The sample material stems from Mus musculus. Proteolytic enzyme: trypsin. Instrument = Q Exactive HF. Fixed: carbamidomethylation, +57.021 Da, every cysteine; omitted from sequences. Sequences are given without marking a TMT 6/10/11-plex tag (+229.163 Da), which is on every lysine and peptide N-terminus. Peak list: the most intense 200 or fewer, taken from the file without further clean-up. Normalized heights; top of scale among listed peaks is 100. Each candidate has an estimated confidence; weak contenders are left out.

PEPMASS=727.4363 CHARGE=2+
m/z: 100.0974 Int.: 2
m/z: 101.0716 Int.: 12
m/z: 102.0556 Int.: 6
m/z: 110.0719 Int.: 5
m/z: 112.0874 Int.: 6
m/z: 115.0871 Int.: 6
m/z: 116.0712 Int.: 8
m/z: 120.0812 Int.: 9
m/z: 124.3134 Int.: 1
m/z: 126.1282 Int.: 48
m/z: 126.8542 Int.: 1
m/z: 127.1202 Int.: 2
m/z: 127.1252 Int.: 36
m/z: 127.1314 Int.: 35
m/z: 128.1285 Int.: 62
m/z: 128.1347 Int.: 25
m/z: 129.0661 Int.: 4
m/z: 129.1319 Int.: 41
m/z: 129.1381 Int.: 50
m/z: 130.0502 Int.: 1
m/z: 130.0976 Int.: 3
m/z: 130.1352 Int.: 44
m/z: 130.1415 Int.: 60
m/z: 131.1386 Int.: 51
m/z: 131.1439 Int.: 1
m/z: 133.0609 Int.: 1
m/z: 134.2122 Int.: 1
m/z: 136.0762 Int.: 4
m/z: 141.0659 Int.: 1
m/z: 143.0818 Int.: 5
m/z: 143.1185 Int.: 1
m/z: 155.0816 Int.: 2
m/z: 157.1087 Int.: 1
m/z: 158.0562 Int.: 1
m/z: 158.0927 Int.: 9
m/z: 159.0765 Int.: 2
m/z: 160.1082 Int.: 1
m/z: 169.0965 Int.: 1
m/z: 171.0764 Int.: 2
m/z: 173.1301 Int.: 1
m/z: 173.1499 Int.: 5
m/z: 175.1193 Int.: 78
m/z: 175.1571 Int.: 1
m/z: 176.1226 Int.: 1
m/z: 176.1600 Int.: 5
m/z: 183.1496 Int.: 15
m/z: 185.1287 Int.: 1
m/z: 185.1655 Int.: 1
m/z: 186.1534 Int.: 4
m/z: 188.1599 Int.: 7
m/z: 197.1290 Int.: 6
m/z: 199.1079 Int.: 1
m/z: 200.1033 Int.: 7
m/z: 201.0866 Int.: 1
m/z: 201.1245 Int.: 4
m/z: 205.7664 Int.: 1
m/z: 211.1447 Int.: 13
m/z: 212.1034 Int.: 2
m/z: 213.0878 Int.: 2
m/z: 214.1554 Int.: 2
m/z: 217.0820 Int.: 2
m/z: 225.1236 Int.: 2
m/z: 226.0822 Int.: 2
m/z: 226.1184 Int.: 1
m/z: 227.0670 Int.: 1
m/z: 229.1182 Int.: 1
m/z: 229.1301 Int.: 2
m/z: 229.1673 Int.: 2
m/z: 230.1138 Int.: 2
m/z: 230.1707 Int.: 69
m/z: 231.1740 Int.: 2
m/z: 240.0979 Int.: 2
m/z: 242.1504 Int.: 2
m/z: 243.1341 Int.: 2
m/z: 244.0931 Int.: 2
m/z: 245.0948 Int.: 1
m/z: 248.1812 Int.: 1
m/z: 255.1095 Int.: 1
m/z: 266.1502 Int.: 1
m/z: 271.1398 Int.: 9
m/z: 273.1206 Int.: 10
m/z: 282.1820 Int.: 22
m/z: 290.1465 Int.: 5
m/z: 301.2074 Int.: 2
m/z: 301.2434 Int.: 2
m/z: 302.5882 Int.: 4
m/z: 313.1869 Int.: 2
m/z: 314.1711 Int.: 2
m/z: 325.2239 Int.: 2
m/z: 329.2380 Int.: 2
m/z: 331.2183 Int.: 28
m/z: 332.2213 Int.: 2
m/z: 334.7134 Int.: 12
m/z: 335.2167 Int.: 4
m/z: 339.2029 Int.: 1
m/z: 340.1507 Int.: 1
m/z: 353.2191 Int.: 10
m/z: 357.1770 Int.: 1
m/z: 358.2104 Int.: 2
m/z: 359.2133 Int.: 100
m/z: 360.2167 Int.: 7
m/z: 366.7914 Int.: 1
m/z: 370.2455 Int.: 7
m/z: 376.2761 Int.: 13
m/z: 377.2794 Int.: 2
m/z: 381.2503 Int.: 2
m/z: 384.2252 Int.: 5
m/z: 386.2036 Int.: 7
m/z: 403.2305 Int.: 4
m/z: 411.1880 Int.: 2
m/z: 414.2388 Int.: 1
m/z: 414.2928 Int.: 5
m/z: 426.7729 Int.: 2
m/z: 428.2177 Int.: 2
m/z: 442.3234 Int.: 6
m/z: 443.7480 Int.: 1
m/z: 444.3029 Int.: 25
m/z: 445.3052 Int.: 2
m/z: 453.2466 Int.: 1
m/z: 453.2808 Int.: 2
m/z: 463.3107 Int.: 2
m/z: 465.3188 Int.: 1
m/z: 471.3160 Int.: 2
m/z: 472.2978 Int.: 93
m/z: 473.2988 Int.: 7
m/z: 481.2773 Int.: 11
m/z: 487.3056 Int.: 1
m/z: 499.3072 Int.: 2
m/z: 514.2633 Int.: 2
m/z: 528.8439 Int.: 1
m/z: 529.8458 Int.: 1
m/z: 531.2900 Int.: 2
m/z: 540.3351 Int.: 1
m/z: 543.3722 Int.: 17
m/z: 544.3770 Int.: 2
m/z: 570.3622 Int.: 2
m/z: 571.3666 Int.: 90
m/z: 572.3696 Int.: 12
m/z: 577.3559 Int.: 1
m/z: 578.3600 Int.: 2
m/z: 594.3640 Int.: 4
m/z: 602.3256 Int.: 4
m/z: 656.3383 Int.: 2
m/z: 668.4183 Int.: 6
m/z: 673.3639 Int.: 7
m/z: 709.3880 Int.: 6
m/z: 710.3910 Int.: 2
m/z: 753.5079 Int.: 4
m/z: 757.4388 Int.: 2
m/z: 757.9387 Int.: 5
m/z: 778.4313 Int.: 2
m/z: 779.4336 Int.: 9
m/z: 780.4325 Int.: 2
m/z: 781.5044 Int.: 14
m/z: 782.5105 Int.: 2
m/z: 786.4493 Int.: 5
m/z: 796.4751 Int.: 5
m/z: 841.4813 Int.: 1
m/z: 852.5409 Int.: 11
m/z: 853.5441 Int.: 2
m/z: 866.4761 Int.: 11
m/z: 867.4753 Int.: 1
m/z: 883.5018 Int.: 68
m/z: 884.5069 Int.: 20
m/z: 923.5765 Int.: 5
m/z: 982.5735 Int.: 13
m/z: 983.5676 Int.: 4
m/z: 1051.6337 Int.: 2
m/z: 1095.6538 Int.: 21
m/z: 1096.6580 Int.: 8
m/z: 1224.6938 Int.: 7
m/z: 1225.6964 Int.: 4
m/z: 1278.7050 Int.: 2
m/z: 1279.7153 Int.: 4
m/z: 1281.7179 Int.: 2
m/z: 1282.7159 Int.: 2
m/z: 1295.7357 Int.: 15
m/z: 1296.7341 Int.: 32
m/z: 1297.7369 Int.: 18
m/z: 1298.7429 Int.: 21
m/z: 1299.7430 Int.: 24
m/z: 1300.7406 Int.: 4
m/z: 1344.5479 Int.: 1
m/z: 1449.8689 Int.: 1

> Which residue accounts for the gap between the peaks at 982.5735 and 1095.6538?
Measured gap 113.0803 versus residue mass 113.0841: a match to leucine or isoleucine (L/I).

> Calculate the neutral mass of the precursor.
Take the m/z, subtract 1.00728, multiply what remains by 2, and you get 1452.858 Da.

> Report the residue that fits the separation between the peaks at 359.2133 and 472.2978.
A residue mass of 113.0841, that of leucine or isoleucine (L/I), matches the observed gap of 113.0845.

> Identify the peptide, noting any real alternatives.
ELVPIAAQLDR
Certainty: near certain, 99%

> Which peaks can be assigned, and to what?
- immonium Q, 101.0716
- immonium E, 102.0556
- immonium R-17, 112.0874
- internal AA-28, 115.0871
- reporter, 126.1282
- reporter, 127.1202
- reporter, 127.1252
- reporter, 127.1314
- reporter, 128.1285
- reporter, 128.1347
- reporter, 129.1319
- reporter, 129.1381
- reporter, 130.1352
- reporter, 130.1415
- reporter, 131.1386
- reporter, 131.1439
- internal AA, 143.0818
- y1-18, 157.1087
- y1-17, 158.0927
- y1, 175.1193
- y1 M+1, 176.1226
- internal PI-28, 183.1496
- internal IA, 185.1287
- internal VP, 197.1290
- internal AQ, 200.1033
- internal LD-28, 201.1245
- internal PI, 211.1447
- internal QL-28, 214.1554
- internal LD, 229.1182
- intact tag, 230.1707
- intact tag M+1, 231.1740
- internal QL, 242.1504
- internal AAQ, 271.1398
- y2-17, 273.1206
- internal PIA, 282.1820
- y2, 290.1465
- internal AQL, 313.1869
- a1, 331.2183
- a1 M+1, 332.2213
- internal PIAA, 353.2191
- internal QLD, 357.1770
- b1, 359.2133
- b1 M+1, 360.2167
- internal VPIA, 381.2503
- internal IAAQ, 384.2252
- y3-17, 386.2036
- y3, 403.2305
- internal AQLD, 428.2177
- a2, 444.3029
- a2 M+1, 445.3052
- b2, 472.2978
- b2 M+1, 473.2988
- internal PIAAQ, 481.2773
- y4-17, 514.2633
- y4, 531.2900
- a3, 543.3722
- a3 M+1, 544.3770
- b3, 571.3666
- b3 M+1, 572.3696
- internal PIAAQL, 594.3640
- y5, 602.3256
- y6-17, 656.3383
- b4, 668.4183
- y6, 673.3639
- a5, 753.5079
- b5, 781.5044
- b5 M+1, 782.5105
- y7, 786.4493
- b6, 852.5409
- b6 M+1, 853.5441
- y8-17, 866.4761
- y8-17 M+1, 867.4753
- y8, 883.5018
- y8 M+1, 884.5069
- b7, 923.5765
- y9, 982.5735
- b8, 1051.6337
- y10, 1095.6538
- y10 M+1, 1096.6580